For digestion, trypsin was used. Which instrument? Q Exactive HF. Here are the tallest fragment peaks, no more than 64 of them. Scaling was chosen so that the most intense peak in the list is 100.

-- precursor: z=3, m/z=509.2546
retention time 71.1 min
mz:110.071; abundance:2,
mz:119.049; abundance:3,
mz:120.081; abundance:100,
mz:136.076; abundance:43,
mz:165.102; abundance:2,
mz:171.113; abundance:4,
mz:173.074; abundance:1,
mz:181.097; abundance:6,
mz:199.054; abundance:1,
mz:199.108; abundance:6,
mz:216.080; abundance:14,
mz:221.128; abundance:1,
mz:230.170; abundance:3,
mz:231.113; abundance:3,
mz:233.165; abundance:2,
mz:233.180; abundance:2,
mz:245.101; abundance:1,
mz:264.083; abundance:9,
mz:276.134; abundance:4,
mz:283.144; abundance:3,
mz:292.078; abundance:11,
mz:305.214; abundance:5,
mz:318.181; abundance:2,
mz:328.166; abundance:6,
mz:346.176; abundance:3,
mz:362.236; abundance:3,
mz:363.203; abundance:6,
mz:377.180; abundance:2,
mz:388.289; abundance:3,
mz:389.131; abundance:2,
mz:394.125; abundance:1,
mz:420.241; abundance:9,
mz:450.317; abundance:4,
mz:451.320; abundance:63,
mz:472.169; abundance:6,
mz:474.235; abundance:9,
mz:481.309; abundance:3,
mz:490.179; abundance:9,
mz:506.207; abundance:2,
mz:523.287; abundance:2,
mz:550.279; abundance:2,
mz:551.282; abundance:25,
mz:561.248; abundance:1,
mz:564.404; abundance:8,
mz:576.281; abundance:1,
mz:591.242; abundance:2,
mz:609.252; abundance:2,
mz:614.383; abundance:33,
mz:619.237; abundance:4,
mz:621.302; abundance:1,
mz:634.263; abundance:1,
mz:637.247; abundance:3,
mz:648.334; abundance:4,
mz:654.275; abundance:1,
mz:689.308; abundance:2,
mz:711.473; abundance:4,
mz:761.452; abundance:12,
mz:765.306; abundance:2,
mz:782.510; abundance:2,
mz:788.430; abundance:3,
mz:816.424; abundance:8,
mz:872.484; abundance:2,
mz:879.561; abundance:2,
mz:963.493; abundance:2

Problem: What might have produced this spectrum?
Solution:
1. C[Carbamidomethyl]MPTFQFYK[TMTpro] (prob. 0.99)

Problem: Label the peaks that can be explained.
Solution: 120.08 F immonium, 136.08 Y immonium, 171.11 int PT-CO, 181.10 int PT-H2O, 199.11 int PT, 264.08 a_2, 276.13 int FQ, 292.08 b_2, 305.21 cleaved tag, 328.17 int PTF-H2O, 346.18 int PTF, 377.18 int TFQ, 389.13 b_3, 451.32 y_1, 472.17 b_4-H2O, 474.24 int PTFQ, 490.18 b_4, 609.25 a_5, 614.38 y_2, 619.24 b_5-H2O, 621.30 int PTFQF, 637.25 b_5, 761.45 y_3, 765.31 b_6, 872.48 y_4-NH3